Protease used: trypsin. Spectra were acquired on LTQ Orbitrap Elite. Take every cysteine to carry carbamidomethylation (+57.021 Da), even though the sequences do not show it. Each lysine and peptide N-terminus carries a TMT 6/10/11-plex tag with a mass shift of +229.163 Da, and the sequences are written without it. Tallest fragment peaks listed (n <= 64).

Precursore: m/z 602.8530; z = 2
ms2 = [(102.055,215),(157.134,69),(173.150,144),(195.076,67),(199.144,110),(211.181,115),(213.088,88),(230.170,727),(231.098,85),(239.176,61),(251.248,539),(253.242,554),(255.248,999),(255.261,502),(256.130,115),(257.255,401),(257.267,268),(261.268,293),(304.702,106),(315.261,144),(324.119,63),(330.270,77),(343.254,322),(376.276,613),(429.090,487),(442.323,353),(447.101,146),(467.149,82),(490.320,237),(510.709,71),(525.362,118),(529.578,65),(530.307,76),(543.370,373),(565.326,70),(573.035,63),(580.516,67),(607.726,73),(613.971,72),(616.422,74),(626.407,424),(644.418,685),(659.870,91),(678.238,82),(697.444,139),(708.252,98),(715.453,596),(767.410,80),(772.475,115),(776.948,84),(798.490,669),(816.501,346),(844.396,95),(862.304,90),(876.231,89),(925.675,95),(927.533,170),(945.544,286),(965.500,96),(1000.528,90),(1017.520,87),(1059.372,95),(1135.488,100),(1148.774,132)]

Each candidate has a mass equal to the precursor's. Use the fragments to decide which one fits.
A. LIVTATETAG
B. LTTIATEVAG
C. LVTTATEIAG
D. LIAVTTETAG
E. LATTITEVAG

Candidate C. Number of matched b and y ions: 1 for A, 1 for B, 7 for C, 1 for D and 1 for E.

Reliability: very strong, 99%
Peak identities: b1 343.254, b2 442.323, b3 543.370, b4 644.418, b5 715.453, b6 816.501, b7 945.544, b3-H2O 525.362, b4-H2O 626.407, b5-H2O 697.444, b6-H2O 798.490, b7-H2O 927.533, a1 315.261, a4 616.422, imm E 102.055, tag ion 230.170